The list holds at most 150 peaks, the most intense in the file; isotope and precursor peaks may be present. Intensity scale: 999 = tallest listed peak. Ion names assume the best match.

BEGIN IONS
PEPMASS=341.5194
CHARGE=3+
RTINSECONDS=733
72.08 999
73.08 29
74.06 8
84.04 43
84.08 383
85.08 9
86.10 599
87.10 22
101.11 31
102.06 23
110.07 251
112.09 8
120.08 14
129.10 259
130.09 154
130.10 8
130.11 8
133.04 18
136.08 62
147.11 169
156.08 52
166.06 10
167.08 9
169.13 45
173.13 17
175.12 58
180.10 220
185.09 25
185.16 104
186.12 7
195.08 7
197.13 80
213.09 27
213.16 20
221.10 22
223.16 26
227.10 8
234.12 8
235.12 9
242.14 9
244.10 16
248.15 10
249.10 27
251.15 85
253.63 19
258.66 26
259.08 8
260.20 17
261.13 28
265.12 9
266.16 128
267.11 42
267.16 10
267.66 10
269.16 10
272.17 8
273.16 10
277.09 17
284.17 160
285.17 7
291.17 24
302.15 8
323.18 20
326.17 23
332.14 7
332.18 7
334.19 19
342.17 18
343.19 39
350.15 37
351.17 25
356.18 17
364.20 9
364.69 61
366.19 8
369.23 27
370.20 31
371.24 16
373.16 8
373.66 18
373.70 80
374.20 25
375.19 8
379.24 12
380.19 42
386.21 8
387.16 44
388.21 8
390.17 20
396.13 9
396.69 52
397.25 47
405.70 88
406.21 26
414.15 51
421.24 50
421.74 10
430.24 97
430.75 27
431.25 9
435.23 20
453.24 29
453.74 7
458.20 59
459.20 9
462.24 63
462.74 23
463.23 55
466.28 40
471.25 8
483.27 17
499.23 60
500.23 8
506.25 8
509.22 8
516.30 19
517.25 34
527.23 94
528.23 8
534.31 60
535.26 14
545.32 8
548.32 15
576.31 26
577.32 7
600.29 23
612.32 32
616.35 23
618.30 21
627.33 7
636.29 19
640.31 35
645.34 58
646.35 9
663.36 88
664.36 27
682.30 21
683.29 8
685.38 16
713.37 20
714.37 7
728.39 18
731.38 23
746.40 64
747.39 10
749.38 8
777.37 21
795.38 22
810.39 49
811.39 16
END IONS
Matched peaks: 147.11 is y(1) | 74.06 is y(1) 2+ | 284.17 is y(2) | 397.25 is y(3) | 534.31 is y(4) | 267.66 is y(4) 2+ | 663.36 is y(5) | 332.18 is y(5) 2+ | 810.39 is y(6) | 405.70 is y(6) 2+ | 462.24 is y(7) 2+ | 213.16 is b(2) | 370.20 is b(6) 2+ | 129.10 is y(1)-H2O | 130.09 is y(1)-NH3 | 266.16 is y(2)-H2O | 379.24 is y(3)-H2O | 516.30 is y(4)-H2O | 645.34 is y(5)-H2O | 323.18 is y(5)-H2O 2+ | 746.40 is y(6)-CH4SO | 373.70 is y(6)-CH4SO 2+ | 396.69 is y(6)-H2O 2+ | 430.24 is y(7)-CH4SO 2+ | 453.24 is y(7)-H2O 2+ | 185.16 is a(2) | 223.16 is internal-HI-CO | 249.10 is internal-EH-H2O | 251.15 is internal-HI | 259.08 is internal-M[+15.9949]E-H2O | 261.13 is internal-LM[+15.9949] | 267.11 is internal-EH | 277.09 is internal-M[+15.9949]E | 380.19 is internal-EHI | 388.21 is internal-HIH | 396.13 is internal-M[+15.9949]EH-H2O | 414.15 is internal-M[+15.9949]EH | 517.25 is internal-EHIH | 527.23 is internal-LM[+15.9949]EH | 72.08 is imm V | 84.04 is imm E-H2O | 84.08 is imm K-NH3 | 86.10 is imm L/I | 101.11 is imm K | 102.06 is imm E | 110.07 is imm H | 73.08 is imm V isotope | 85.08 is imm K-NH3 isotope | 87.10 is imm L/I isotope | 130.11 is y(1)-H2O isotope | 267.16 is y(2)-H2O isotope | 285.17 is y(2) isotope | 374.20 is y(6)-CH4SO 2+ isotope | 430.75 is y(7)-CH4SO 2+ isotope | 431.25 is y(7)-CH4SO 2+ 2nd isotope | 453.74 is y(7)-H2O 2+ isotope | 462.74 is y(7) 2+ isotope | 528.23 is internal-LM[+15.9949]EH isotope | 646.35 is y(5)-H2O isotope | 664.36 is y(5) isotope | 811.39 is y(6) isotope
Peptide call: VLM[+15.9949]EHIHK, probability 99%
Modified residues: oxidation on M3; Calculated mass: 1021.5379 Da; Precursor mass error: -1.5 ppm; Share of listed intensity explained: 70%; Cleavages seen: 7 of 7; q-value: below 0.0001; Observed mass: 1021.536 Da; Residues whose order the peaks leave open: none

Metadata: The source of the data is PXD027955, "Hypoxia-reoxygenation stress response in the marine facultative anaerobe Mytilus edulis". Material from Mytilus edulis was analysed. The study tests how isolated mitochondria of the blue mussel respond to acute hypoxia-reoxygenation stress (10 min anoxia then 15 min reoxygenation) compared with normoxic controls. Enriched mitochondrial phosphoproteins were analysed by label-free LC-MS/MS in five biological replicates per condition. Sample details: material: digestive gland mitochondria; extract: phosphoprotein enrichment; treatment: hypoxia-reoxygenation (10 min anoxia, 15 min reoxygenation). Proteolysis: trypsin. These spectra were measured on Q Exactive.